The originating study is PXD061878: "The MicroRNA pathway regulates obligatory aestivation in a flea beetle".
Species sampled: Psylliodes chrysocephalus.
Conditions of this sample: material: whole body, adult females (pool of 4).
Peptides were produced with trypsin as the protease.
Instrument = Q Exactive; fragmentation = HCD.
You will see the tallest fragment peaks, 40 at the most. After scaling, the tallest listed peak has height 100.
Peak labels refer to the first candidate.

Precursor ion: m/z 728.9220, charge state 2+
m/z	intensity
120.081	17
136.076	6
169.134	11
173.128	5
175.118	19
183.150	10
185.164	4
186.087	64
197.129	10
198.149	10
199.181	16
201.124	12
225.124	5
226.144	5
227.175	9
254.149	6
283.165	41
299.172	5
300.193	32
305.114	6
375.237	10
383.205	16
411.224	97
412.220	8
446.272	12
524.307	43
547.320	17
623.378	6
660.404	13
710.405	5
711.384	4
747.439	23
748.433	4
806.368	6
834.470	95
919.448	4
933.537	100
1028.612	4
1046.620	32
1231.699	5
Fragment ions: 175.118 y(1); 375.237 y(3); 446.272 y(4); 547.320 y(5); 660.404 y(6); 747.439 y(7); 834.470 y(8); 933.537 y(9); 227.175 b(2); 524.307 b(5); 623.378 b(6); 710.405 b(7); 199.181 a(2); 173.128 int. IS-CO; 201.124 int. IS; 411.224 int. ISQ[-17.0265]V
Rank 1: LISQ[-17.0265]VVSSITASLR (confidence 70%)
Precursor neutral mass: 1455.829 Da